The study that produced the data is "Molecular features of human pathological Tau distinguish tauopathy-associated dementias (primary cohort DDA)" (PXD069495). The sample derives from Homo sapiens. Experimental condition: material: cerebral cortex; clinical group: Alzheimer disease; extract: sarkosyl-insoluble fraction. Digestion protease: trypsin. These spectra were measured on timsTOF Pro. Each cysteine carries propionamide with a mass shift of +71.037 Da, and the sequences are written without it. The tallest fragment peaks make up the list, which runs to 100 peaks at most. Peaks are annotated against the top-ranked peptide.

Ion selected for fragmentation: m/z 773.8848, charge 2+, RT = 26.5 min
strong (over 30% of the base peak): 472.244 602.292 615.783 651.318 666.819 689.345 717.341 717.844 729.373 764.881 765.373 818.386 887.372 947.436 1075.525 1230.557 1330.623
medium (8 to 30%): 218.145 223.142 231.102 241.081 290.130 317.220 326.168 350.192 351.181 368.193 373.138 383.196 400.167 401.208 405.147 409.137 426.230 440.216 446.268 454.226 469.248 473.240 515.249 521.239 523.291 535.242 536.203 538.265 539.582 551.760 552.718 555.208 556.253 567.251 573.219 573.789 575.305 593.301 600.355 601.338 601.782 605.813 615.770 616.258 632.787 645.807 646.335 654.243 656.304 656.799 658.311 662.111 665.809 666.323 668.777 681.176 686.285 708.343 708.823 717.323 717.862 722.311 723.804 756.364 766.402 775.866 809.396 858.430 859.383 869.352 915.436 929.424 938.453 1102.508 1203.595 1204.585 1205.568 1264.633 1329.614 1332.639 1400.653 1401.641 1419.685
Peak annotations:
mz,ion
317.220,y3 +VAK
446.268,y4 +E
575.305,y5 +E
689.345,y7 +GG
818.386,y8 +E
947.436,y9 +E
1075.525,y10 +K
538.265,y10(2+)
573.789,y11(2+) +A
1203.595,y12 +G
602.292,y12(2+)
1332.639,y13 +E
666.819,y13(2+)
717.341,y14(2+) +T
401.208,b4
472.244,b5 +A
729.373,b7 +KE
858.430,b8 +E
915.436,b9 +G
1230.557,b12 +GEE
615.783,b12(2+)
1329.614,b13 +V
1400.653,b14 +A
929.424,y9-18
593.301,y12-18(2+)
658.311,y13-17(2+)
708.343,y14-18(2+)
708.823,y14-17(2+)
326.168,b3-18
383.196,b4-18
454.226,b5-18
656.304,b13-18(2+)
656.799,b13-17(2+)
764.881,p-18(2+)
765.373,p-17(2+)
373.138,internal-EEGG
717.844,y14(2+) iso1
Shortlist:
  LTEGAKEEGGEEVAK (high, 99%)
PTMs: none | Elemental formula: C64H107N17O27 | Precursor mass error: +1.8 ppm | Share of listed intensity explained: 58% | Cleavage: one end was not made by the enzyme | Residues whose order the peaks leave open: none